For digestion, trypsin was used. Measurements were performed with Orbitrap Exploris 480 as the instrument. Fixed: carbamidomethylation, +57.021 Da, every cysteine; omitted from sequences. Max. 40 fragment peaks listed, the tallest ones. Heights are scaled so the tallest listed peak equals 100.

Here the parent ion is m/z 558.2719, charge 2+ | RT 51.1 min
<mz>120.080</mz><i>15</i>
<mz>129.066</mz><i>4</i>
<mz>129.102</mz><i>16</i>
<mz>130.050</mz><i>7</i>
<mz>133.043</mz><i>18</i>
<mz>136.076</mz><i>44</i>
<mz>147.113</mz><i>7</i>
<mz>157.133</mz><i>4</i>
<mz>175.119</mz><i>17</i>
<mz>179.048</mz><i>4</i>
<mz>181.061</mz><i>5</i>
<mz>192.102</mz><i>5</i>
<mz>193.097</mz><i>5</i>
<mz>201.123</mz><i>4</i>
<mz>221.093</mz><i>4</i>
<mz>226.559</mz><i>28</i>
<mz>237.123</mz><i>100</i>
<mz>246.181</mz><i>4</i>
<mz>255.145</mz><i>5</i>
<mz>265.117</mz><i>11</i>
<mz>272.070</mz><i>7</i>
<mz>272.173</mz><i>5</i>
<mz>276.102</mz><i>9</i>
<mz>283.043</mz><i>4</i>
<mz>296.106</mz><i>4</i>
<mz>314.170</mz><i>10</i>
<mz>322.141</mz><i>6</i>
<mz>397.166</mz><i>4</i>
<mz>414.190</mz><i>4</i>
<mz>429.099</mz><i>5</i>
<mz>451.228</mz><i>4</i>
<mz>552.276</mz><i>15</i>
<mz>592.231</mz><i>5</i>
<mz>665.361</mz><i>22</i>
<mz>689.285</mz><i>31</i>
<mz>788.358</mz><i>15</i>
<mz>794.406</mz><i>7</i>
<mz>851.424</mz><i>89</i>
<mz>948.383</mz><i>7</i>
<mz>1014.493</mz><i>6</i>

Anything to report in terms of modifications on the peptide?
No, nothing to report.

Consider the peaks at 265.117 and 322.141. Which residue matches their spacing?
A residue mass of 57.021, that of glycine (G), matches the observed gap of 57.024.

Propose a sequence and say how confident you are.
TYGEITFER (99%)

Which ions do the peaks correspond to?
a2+ at 237.123, y7+ at 851.424, Y immonium at 136.076, y5+ at 665.361, y1+ at 175.119, F immonium at 120.080, y4+ at 552.276, b2+ at 265.117, y6+ at 794.406, b3+ at 322.141, y8+ at 1014.493, int YG-CO at 193.097, y3+ at 451.228, int YG at 221.093

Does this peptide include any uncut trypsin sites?
None were missed.